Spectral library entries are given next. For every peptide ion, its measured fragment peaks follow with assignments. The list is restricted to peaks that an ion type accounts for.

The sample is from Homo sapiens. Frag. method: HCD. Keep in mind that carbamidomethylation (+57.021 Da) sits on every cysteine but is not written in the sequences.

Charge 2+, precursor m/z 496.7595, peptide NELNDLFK
120.082;5 "imm F"
129.103;7 "y1-H2O"
130.087;7 "y1-NH3"
147.114;18 "y1"
216.100;45 "a2"
226.084;25 "b2-H2O"
227.067;4 "b2-NH3"
230.079;3 "internal ND"
244.095;43 "b2"
276.173;1 "y2-H2O"
294.184;25 "y2"
339.168;3 "b3-H2O"
340.152;3 "b3-NH3"
343.164;12 "internal LND"
357.180;9 "b3"
375.215;1 "y6++"
407.269;12 "y3"
454.197;3 "b4-NH3"
456.247;3 "internal LNDL"
471.222;3 "b4"
487.753;3 "precursor-H2O++"
488.251;6 "precursor-NH3++"
490.232;3 "internal NDLF"
522.298;10 "y4"
619.315;4 "y5-NH3"
636.340;57 "y5"
749.425;100 "y6"
860.460;1 "y7-H2O"
878.467;10 "y7"
Confidence: confident

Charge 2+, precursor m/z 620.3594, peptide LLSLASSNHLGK
110.072;9 "imm H"
129.103;38 "y1-H2O"
147.114;9 "y1"
199.181;81 "a2"
204.135;18 "y2"
227.177;44 "b2"
296.199;25 "b3-H2O"
300.196;8 "y3-NH3"
314.210;26 "b3"
407.213;7 "y8++"
454.749;8 "y9-H2O++"
463.765;8 "y9++"
507.274;49 "y10++"
568.316;9 "y5"
655.355;18 "y6"
742.387;43 "y7"
813.427;70 "y8"
926.514;24 "y9"
1013.540;100 "y10"
Confidence: confident